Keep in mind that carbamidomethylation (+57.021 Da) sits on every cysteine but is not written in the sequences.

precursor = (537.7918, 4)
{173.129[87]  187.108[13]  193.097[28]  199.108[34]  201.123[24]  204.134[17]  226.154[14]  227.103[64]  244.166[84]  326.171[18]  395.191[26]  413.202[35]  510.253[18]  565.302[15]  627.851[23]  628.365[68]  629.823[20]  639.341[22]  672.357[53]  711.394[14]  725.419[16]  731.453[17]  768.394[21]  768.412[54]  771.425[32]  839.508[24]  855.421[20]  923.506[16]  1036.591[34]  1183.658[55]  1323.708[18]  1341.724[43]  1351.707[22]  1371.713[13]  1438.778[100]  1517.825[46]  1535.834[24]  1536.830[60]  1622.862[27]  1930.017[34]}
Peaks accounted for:
| m/z | ion |
|---|---|
| 204.134 | y2 |
| 923.506 | y8 |
| 1036.591 | y9 |
| 1183.658 | y10 |
| 627.851 | y11++ |
| 1341.724 | y12 |
| 1438.778 | y13 |
| 1535.834 | y14 |
| 768.412 | y14++ |
| 1622.862 | y15 |
| 201.123 | b2 |
| 187.108 | y2-NH3 |
| 1323.708 | y12-H2O |
| 1517.825 | y14-H2O |
| 1930.017 | y18-H2O |
| 173.129 | a2 |
| 199.108 | internal PE-CO |
| 227.103 | internal PE |
| 326.171 | internal PEV |
| 413.202 | internal PEVS |
| 510.253 | internal PEVSP |
Match: SLPEVSPPSAFLDRPLTHGK (99%)
Modifications: none
Elemental formula: C97H154N26O29
Precursor error: +0.3 ppm
Matched intensity: 58%
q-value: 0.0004
From protein: Peptidase M16 C-terminal domain-containing protein (NEMVEDRAFT_v1g246739, A7SQB7)
Taxon: Nematostella vectensis
Neutral mass: 2147.138 Da
Order not fixed by the main ion series: S1-L2, P3-V5, D13-H18, G19-K20

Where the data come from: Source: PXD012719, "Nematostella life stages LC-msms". Species sampled: Nematostella vectensis. enzyme=trypsin. Spectrometer: Q Exactive. The software merged each recognised isotope cluster into one peak at charge 1.